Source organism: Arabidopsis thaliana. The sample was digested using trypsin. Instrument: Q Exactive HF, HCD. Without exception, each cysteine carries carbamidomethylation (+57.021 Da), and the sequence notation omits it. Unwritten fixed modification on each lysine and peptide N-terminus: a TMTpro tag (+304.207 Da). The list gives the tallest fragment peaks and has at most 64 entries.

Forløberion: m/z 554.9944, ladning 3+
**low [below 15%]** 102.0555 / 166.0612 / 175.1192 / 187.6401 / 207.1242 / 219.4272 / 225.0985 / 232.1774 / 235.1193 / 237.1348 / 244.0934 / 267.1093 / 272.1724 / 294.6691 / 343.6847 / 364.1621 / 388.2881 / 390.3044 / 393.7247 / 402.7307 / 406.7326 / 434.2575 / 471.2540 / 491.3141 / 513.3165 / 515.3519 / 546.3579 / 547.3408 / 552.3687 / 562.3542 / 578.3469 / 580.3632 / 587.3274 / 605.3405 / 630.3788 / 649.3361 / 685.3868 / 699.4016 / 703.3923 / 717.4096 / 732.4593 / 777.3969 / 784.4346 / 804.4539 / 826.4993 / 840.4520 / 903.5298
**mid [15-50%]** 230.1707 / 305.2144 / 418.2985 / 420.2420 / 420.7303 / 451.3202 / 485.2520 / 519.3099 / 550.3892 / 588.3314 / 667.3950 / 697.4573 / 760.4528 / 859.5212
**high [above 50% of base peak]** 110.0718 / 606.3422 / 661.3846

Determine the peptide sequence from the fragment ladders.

Neutral precursor mass: 1661.961 Da, from m/z 554.9944 at charge 3+.

y-ion series, C-terminus onward, starting at 19.018 (water plus a proton):
y1 451.3202: +432.3024 = K(+304.21)
y2 580.3632: +129.0430 = E
y3 667.3950: +87.0318 = S
y4 804.4539: +137.0589 = H
y5 903.5298: +99.0759 = V
Spacing between the final y ion and MH+: 759.44 = a stretch that the mass alone does not identify

b series, reading in from the N-terminus, initial value a proton (1.007):
b1 418.2985: +417.2912 = L/I with the terminal +304.21
b2 546.3579: +128.0594 = Q
b3 661.3846: +115.0267 = D
b4 760.4528: +99.0682 = V
b5 859.5212: +99.0684 = V

The peptide that matches is LQDVVHSEK, with a calculated mass of 1661.960 Da. Caveat: nothing in these steps tells L from I.

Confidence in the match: 99%
Fragment assignments: 102.0555 (immonium E), 110.0718 (immonium H), 225.0985 (int HS), 237.1348 (int VH), 244.0934 (int QD), 305.2144 (cleaved tag), 390.3044 (a1), 393.7247 (y4-H2O²⁺), 402.7307 (y4²⁺), 418.2985 (b1), 451.3202 (y1), 546.3579 (b2), 562.3542 (y2-H2O), 580.3632 (y2), 661.3846 (b3), 667.3950 (y3), 732.4593 (a4), 760.4528 (b4), 804.4539 (y4), 859.5212 (b5), 903.5298 (y5)